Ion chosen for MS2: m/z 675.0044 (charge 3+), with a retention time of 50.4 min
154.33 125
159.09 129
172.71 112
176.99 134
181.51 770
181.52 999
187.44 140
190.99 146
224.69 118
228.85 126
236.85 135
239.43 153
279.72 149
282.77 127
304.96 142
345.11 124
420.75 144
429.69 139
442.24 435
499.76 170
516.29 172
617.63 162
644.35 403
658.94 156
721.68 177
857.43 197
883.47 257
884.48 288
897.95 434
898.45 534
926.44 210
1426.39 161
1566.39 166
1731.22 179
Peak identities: 442.24 [y(11)++]; 644.35 [y(8)]; 884.48 [y(11) isotope]; 883.47 [y(11)]; 926.44 [b(8)]; 516.29 [y(6)]; 499.76 [y(12)++]; 159.09 [immonium W]
Best match: SHVTSLDWVDPAAGAGIGGGR [very likely]
From protein: EF-hand domain-containing protein (CHLRE_07g313850v5, A0A2K3DIJ7); Residues: 869-889; Observed mass: 2021.991 Da; Order not shown by the fragments: S1-W8, P11-A13, G14-A15, G16-R21

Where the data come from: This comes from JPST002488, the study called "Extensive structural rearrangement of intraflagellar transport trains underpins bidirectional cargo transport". The sample was taken from Chlamydomonas reinhardtii. Cleavage enzyme: trypsin. Instrument = Orbitrap Eclipse.